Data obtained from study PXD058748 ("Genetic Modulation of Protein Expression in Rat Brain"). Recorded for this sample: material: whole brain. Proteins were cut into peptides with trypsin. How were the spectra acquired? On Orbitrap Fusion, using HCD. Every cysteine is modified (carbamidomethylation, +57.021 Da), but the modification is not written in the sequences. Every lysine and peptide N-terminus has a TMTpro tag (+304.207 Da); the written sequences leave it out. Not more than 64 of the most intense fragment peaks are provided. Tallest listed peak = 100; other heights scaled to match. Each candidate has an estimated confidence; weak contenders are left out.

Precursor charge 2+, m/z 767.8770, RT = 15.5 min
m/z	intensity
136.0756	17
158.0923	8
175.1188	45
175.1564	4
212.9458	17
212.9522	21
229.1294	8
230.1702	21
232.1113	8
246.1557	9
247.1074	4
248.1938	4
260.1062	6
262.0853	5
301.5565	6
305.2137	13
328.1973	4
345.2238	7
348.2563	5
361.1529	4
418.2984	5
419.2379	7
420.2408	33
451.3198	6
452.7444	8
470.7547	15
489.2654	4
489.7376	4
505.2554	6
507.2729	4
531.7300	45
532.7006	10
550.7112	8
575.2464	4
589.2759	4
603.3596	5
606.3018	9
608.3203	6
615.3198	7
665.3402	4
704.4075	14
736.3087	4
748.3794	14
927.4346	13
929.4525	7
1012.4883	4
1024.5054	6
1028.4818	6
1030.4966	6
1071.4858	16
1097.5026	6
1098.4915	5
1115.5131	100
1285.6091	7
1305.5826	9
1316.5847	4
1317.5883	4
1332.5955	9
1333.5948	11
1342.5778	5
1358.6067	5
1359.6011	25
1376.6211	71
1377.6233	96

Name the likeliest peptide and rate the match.
DSTGTYTCVAR
Certainty: 99%

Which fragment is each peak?
ion	m/z
y1	175.1188
y2	246.1557
y3	345.2238
y4	505.2554
y5	606.3018
y8	927.4346
y9	1028.4818
y10	1115.5131
b1	420.2408
b2	507.2729
b3	608.3203
b4	665.3402
b6	929.4525
b7	1030.4966
y1-NH3	158.0923
y2-NH3	229.1294
y3-NH3	328.1973
y5-NH3	589.2759
y10-H2O	1097.5026
y10-NH3	1098.4915
b2-H2O	489.2654
b5-H2O	748.3794
b7-H2O	1012.4883
int(TCV)	361.1529
immonium Y	136.0756
whole tag	305.2137

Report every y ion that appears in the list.
y1, y2, y3, y4, y5, y8, y9 and y10.

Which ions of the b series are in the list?
b1, b2, b3, b4, b6 and b7.

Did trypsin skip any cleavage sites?
No site was missed.